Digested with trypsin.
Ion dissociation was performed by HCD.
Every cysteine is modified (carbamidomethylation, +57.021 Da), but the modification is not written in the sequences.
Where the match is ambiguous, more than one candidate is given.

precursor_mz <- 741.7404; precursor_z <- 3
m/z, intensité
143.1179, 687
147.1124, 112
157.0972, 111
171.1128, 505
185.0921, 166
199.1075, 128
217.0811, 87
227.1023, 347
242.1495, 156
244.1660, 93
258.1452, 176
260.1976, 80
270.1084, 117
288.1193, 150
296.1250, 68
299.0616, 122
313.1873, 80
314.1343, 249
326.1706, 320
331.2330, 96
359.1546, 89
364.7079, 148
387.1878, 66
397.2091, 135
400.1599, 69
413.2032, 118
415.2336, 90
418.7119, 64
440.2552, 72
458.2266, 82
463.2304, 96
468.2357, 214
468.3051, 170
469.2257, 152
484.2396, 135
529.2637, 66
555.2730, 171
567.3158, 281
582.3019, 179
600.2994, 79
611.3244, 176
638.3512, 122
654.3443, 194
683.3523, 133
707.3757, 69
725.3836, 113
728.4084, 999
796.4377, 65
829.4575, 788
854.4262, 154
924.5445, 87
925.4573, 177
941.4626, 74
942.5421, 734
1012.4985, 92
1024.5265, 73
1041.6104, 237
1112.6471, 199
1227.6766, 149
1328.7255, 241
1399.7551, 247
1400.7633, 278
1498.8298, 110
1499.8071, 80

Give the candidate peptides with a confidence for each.
1) GISPEVAAVATDAVLTPYHAIK, probability 0.99

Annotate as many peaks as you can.
| m/z | ion |
|---|---|
| 728.4084 | y6 |
| 829.4575 | y7 |
| 942.5421 | y8 |
| 143.1179 | a2 |
| 171.1128 | b2 |
| 227.1023 | int. PE |
| 326.1706 | int. PEV |
| 567.3158 | int. PEVAAV |
| 1400.7633 | y13 13C |
| 314.1343 | int. SPE |
| 1399.7551 | y13 |
| 1328.7255 | y12 |
| 1041.6104 | y9 |
| 1112.6471 | y10 |
| 654.3443 | b7 |
| 582.3019 | int. PYHAI |
| 258.1452 | b3 |
| 185.0921 | int. SP |
| 242.1495 | int. VAA |
| 288.1193 | int. ATD |
| 1227.6766 | y11 |
| 364.7079 | y6²⁺ |
| 397.2091 | int. PEVA |
| 484.2396 | b5 |
| 199.1075 | int. TP |
| 413.2032 | int. SPEV |
| 270.1084 | int. ATD-H2O |
| 725.3836 | b8 |
| 147.1124 | y1 |
| 157.0972 | int. SP-CO |
| 1498.8298 | y14 |
| 331.2330 | y3 |
| 415.2336 | y7²⁺ |
| 359.1546 | int. ATDA |
| 217.0811 | int. TD |
| 313.1873 | int. AAVA |
| 260.1976 | y2 |
| 707.3757 | b8-H2O |
| 296.1250 | int. SPE-H2O |
| 387.1878 | int. VATD |